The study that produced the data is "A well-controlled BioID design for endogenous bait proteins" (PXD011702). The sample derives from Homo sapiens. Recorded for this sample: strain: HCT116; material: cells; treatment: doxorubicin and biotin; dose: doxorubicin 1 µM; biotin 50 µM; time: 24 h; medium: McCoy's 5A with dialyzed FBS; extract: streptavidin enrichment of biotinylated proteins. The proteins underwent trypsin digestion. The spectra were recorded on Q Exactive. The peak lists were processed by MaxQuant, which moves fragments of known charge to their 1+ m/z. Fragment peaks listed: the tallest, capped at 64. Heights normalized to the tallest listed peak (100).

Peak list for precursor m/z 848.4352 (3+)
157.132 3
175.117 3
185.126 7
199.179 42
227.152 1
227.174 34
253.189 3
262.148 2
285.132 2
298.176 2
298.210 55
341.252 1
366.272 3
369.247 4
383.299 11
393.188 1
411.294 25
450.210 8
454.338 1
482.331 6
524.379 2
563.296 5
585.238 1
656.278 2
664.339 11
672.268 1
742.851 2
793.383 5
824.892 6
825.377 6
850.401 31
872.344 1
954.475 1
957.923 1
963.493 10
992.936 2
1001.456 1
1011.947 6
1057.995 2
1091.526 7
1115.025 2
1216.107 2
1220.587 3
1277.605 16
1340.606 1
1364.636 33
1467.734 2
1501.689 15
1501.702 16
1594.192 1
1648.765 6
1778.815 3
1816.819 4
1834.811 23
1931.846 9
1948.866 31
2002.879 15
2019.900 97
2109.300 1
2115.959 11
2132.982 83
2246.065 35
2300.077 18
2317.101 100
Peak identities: y1 175.117 | y2 262.148 | y3 393.188 | y4 450.210 | y5 563.296 | y6 664.339 | y7 793.383 | y8 850.401 | y9 963.493 | y11 1220.587 | y12 1277.605 | y13 1364.636 | y14 1501.702 | y15 1648.765 | y15 2+ 824.892 | y17 1834.811 | y18 1948.866 | y19 2019.900 | y20 2132.982 | y21 2246.065 | y22 2317.101 | b2 227.174 | b3 298.210 | b4 411.294 | b5 524.379 | y17-H2O 1816.819 | y18-NH3 1931.846 | y19-NH3 2002.879 | y19-H2O 2+ 1001.456 | y20-NH3 2115.959 | y20-H2O 2+ 1057.995 | y21-NH3 2+ 1115.025 | y22-NH3 2300.077 | a2 199.179 | a4 383.299 | int IA-CO 157.132 | int IA 185.126 | int FH 285.132 | int ALLA 369.247
Best candidate: LIALLANGEFHSGEQLGETLGMSR
ID confidence: near certain
PTMs: none
Calculated monoisotopic mass: 2542.2850 Da
Intensity explained: 91%
Bond coverage: 20 of 23
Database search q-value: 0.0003
Protein: Bifunctional ligase/repressor BirA (birA, P06709)
Location: 10-33
Protein's organism: Escherichia coli
Observed mass: 2542.284 Da
Residues whose order the peaks leave open: G8-E9, E14-Q15